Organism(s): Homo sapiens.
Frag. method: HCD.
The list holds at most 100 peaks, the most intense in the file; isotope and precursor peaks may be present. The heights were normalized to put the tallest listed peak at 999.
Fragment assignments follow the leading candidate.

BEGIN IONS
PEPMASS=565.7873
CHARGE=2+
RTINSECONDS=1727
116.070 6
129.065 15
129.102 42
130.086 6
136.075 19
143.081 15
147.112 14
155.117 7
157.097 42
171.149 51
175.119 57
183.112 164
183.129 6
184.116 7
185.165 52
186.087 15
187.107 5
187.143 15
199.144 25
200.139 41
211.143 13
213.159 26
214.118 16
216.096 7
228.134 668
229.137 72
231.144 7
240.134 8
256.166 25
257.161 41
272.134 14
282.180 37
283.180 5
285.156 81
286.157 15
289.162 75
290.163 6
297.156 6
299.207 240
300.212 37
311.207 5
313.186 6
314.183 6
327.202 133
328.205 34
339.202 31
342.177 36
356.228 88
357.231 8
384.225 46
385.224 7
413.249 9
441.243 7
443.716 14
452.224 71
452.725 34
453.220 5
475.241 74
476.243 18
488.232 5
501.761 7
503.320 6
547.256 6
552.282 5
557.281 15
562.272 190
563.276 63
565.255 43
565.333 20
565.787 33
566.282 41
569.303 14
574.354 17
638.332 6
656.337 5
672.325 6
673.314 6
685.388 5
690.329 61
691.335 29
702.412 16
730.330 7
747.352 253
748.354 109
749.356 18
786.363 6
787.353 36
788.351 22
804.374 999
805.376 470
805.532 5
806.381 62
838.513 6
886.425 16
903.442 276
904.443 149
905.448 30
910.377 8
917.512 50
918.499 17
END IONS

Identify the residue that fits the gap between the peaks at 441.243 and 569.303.
The match is glutamine (Q): gap 128.060, residue mass 128.059.

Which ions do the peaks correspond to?
175.119 (y1 +R); 289.162 (y2 +N); 475.241 (y3 +W); 562.272 (y4 +S); 690.329 (y5 +Q); 747.352 (y6 +G); 804.374 (y7 +G); 903.442 (y8 +V); 452.224 (y8 2+); 501.761 (y9 2+ +V); 129.065 (b2 +AG); 228.134 (b3 +V); 327.202 (b4 +V); 384.225 (b5 +G); 441.243 (b6 +G); 569.303 (b7 +Q); 656.337 (b8 +S); 272.134 (y2-NH3); 672.325 (y5-H2O); 730.330 (y6-NH3); 786.363 (y7-H2O); 787.353 (y7-NH3); 552.282 (b7-NH3); 200.139 (a3); 299.207 (a4); 356.228 (a5); 413.249 (a6); 565.787 (p 2+); 129.102 (int GV-CO); 157.097 (int GV); 171.149 (int VV-CO); 186.087 (int GQ); 199.144 (int VV); 214.118 (int VGG); 216.096 (int QS); 256.166 (int GVV); 313.186 (int GVVG); 342.177 (int VGGQ); 229.137 (b3 isotope); 290.163 (y2 isotope); 300.212 (a4 isotope); 328.205 (b4 isotope); 357.231 (a5 isotope); 385.224 (b5 isotope); 452.725 (y8 2+ isotope); 476.243 (y3 isotope); 563.276 (y4 isotope); 691.335 (y5 isotope); 748.354 (y6 isotope); 749.356 (y6 2nd isotope); 788.351 (y7-NH3 isotope); 805.376 (y7 isotope); 806.381 (y7 2nd isotope); 904.443 (y8 isotope); 905.448 (y8 2nd isotope)

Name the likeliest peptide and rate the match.
AGVVGGQSWNR, very strong, 99%

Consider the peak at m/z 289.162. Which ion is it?
The ion y2 accounts for m/z 289.162: the last 2 residues (NR), charge 1+.